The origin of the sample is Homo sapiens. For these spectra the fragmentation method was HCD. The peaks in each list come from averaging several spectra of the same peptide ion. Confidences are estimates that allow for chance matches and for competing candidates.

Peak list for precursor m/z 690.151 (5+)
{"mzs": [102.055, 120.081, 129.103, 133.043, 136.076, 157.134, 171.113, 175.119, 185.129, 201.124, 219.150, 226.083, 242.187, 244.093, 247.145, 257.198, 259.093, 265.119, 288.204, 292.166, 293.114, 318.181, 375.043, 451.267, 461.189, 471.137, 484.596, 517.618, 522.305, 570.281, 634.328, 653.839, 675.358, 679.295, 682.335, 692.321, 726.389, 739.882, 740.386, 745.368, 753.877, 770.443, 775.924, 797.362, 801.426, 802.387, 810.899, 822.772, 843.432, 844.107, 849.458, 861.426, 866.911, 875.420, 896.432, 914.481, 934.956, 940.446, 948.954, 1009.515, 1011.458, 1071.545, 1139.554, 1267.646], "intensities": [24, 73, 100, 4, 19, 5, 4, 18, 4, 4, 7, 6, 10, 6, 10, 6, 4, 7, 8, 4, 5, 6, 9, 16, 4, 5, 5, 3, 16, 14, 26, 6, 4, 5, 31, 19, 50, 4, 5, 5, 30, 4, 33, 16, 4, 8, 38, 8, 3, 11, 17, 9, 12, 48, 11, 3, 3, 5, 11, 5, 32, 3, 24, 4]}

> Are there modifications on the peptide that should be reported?
Yes, this peptide carries carbamidomethylation on C25.

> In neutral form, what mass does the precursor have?
That works out to 3445.719 Da: (m/z − 1.00728) × 5.

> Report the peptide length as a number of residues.
Residue count: 29.

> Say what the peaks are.
y1 at 175.12; y2 at 288.20; y3 at 451.27; y4 at 522.31; y5 at 682.34; y6 at 797.36; y7 at 896.43; y8 at 1011.46; y9 at 1139.55; y9 2+ at 570.28; y10 at 1267.65; y10 2+ at 634.33; y12 2+ at 726.39; y12 3+ at 484.60; y13 2+ at 775.92; y13 3+ at 517.62; y14 2+ at 849.46; y26 3+ at 1009.52; b2 at 292.17; b5 at 679.30; b11 2+ at 653.84; b13 2+ at 753.88; b14 2+ at 810.90; b15 2+ at 875.42; b16 2+ at 948.95; b13-NH3 2+ at 745.37; b14-NH3 2+ at 802.39; b15-NH3 2+ at 866.91; b16-NH3 2+ at 940.45; int AL-CO at 157.13; int VA at 171.11; int AL at 185.13; int SL at 201.12; int FV-CO at 219.15; int EN-H2O at 226.08; int LK at 242.19; int EN at 244.09; int FV at 247.15; int KK at 257.20; int EE at 259.09; int YE-CO at 265.12; int YE at 293.11; int FVA at 318.18; imm E at 102.06; imm F at 120.08; imm C(cam) at 133.04; imm Y at 136.08

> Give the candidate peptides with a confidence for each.
- KYEEEVSLRATAENEFVALKKDVDC[Carbamidomethyl]AYLR (prob. 99%)

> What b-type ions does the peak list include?
b2, b5, b11, b13, b14, b15 and b16.

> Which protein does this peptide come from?
Keratin, type II cuticular Hb6 (KRT86, O43790), residues 193 to 221; the same sequence is also encoded elsewhere (other genes: 1).

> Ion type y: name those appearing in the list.
y1, y2, y3, y4, y5, y6, y7, y8, y9, y10, y12, y13, y14 and y26.

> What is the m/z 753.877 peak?
mz=753.877; ion=b13 2+; description=the first 13 residues (KYEEEVSLRATAE), charge 2+